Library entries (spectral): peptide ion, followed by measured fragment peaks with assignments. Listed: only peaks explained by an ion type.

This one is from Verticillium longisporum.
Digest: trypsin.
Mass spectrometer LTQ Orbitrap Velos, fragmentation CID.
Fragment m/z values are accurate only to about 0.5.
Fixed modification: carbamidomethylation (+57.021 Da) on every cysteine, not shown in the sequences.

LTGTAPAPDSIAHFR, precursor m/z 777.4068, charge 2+
426.18	10	b5-H2O
444.23	4	b5
556.04	9	y10++
594.38	5	b7-H2O
670.42	12	y13++
730.38	11	y6
768.68	23	parent-H2O++
824.30	3	b9
845.34	4	y7
942.62	24	y8
1013.42	3	y9
1024.44	2	b11
1110.56	100	y10
1111.59	22	y10 M+1
1181.66	7	y11
Estimated probability: 0.99

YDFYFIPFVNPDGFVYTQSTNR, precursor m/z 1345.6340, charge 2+
571.25	2	b4-H2O
706.49	3	y6
849.25	14	b6
869.49	12	y7
921.36	4	y16++
968.49	10	y8
978.28	5	y17++
1051.47	3	y18++
1172.59	8	y10
1192.53	18	b9
1193.45	2	b9 M+1
1206.53	3	y20++
1384.93	15	y12
1498.70	42	y13
1499.84	13	y13 M+1
1518.54	7	b12
1722.75	5	b14
1841.90	100	y16
1842.92	15	y16 M+1
1955.12	2	y17
Estimated probability: 0.99

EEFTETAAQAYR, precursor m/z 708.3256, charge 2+
338.44	74	y2
388.13	17	b3-H2O
406.29	17	b3
409.42	55	y3
489.33	50	b4-H2O
537.29	79	y4
579.44	26	y10++
608.56	52	y5
679.35	100	y6
680.35	25	y6 M+1
699.13	86	parent-H2O++
780.38	85	y7
808.42	35	b7
1010.67	40	y9
1060.61	40	b10-H2O
1078.73	19	b10
Estimated probability: 0.99

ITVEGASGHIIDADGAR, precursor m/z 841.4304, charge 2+
303.31	54	y3
418.37	12	y4
489.30	98	y5
490.11	14	y5 M+1
556.30	6	y11++
591.77	7	y12++
604.47	45	y6
605.33	12	y6 M+1
620.40	34	y13++
685.08	85	y14++
717.42	35	y7
718.49	13	y7 M+1
734.58	67	y15++
785.10	27	y16++
830.45	27	y8
832.55	100	parent-H2O++
965.52	39	b10
966.61	11	b10 M+1
967.54	11	y9
1024.57	16	y10
1025.61	8	y10 M+1
1078.56	31	b11
1079.59	13	b11 M+1
1111.49	57	y11
1112.54	7	y11 M+1
1182.70	10	y12
1193.61	91	b12
1194.64	36	b12 M+1
1239.48	11	y13
1264.80	16	b13
1265.63	7	b13 M+1
1368.90	14	y14
1379.70	59	b14
1380.71	7	b14 M+1
Estimated probability: 0.99

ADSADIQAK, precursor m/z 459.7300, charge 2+
187.05	3	b2
218.11	4	y2
327.03	9	b4-H2O
346.23	4	y3
357.79	8	y7-H2O++
366.75	3	y7++
442.38	12	y4-NH3 or b5-H2O
450.69	100	parent-H2O++
574.43	15	y5
645.39	4	y6
732.44	13	y7
Estimated probability: 0.99

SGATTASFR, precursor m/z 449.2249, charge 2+
145.11	2	b2
216.11	4	b3
299.15	3	b4-H2O
317.19	6	b4
322.30	4	y2
400.27	6	b5-H2O
409.47	16	y3
418.19	7	b5
440.30	100	parent-H2O++
471.23	6	b6-H2O
480.34	23	y4
489.29	5	b6
576.31	1	b7
581.44	24	y5
682.41	22	y6
753.53	4	y7
Estimated probability: 0.99